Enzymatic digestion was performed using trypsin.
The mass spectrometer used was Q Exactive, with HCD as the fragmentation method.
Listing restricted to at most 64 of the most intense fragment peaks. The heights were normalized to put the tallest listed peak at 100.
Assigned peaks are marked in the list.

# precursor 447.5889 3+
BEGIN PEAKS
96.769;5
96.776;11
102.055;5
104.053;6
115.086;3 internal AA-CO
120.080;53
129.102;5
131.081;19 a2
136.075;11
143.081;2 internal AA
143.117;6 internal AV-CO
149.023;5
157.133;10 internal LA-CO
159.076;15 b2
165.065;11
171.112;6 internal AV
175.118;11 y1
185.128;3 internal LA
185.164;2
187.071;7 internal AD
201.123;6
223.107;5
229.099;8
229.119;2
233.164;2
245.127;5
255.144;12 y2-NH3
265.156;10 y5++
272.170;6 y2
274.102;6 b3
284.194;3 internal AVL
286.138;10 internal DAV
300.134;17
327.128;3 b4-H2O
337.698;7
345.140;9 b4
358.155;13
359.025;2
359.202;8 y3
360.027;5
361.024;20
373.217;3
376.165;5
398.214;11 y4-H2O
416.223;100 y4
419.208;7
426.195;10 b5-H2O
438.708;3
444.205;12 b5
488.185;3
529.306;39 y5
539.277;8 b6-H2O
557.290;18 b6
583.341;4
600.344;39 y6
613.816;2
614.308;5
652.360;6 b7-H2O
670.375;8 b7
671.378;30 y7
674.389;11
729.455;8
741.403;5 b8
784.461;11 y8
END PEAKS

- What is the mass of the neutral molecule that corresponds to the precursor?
  1339.745 Da [(m/z − 1.00728) × 3].

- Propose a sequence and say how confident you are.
  #1 SADAVLLAAIGSPR (confidence 99%)

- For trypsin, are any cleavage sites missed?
  None present.